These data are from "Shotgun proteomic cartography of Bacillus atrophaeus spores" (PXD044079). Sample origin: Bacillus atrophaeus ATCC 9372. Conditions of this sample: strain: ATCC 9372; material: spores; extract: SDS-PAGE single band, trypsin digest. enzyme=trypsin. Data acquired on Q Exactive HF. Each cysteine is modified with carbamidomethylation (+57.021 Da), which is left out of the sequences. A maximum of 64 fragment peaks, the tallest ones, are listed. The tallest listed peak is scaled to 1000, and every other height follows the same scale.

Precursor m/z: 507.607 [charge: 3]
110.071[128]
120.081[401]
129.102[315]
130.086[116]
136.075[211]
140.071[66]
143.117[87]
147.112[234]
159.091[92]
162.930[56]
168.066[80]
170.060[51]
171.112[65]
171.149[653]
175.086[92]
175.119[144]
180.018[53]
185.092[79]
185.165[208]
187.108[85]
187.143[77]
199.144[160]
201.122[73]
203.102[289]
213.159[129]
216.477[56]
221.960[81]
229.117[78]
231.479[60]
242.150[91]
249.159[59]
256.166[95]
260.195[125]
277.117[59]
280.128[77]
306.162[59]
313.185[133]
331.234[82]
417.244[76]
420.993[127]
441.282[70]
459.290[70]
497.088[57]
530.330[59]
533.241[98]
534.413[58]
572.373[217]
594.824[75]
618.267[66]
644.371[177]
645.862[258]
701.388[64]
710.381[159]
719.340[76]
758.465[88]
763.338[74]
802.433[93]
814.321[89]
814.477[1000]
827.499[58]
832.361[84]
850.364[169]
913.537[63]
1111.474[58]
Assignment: TENRFDSVLQALK
Confidence in the match: 0.99
Alternatives: none
Theoretical neutral mass: 1519.7995 Da; Explained intensity: 35%; Cleavages seen: 9 of 12; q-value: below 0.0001; Source protein: beta-N-acetylhexosaminidase (BATR1942_19470, A0ABM5M3L6)
Peaks accounted for:
ion	m/z
y1	147.11
y2	260.20
y3	331.23
y4	459.29
y5	572.37
y7	758.47
y11++	645.86
y12++	710.38
b6	763.34
b7	850.36
y1-H2O	129.10
y1-NH3	130.09
y4-H2O	441.28
b7-H2O	832.36
a2	203.10
LQA internal	313.19
NRFD internal	533.24
imm F	120.08